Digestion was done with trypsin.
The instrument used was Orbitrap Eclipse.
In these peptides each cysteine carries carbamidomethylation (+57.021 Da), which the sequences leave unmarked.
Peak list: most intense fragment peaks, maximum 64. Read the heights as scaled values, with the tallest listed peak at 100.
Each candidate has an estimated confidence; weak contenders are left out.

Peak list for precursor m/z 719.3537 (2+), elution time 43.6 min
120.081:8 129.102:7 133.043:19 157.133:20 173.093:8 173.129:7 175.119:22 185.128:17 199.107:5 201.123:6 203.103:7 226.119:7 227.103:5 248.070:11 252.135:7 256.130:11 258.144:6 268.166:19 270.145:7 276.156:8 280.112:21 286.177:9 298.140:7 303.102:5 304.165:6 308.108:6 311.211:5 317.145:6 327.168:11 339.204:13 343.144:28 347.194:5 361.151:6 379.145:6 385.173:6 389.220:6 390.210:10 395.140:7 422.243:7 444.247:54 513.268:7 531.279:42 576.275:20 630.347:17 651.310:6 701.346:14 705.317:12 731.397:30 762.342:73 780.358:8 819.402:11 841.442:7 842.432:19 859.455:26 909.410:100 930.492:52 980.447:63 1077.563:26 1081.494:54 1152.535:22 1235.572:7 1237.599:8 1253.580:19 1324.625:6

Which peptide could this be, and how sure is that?
ALTATAFGEGESGAR (99%)

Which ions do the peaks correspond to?
175.119 = y(1); 390.210 = y(4); 576.275 = y(6); 705.317 = y(7); 762.342 = y(8); 909.410 = y(9); 980.447 = y(10); 1081.494 = y(11); 1152.535 = y(12); 1253.580 = y(13); 185.128 = b(2); 286.177 = b(3); 1235.572 = y(13)-H2O; 268.166 = b(3)-H2O; 339.204 = b(4)-H2O; 157.133 = a(2); 173.093 = int TA; 120.081 = imm F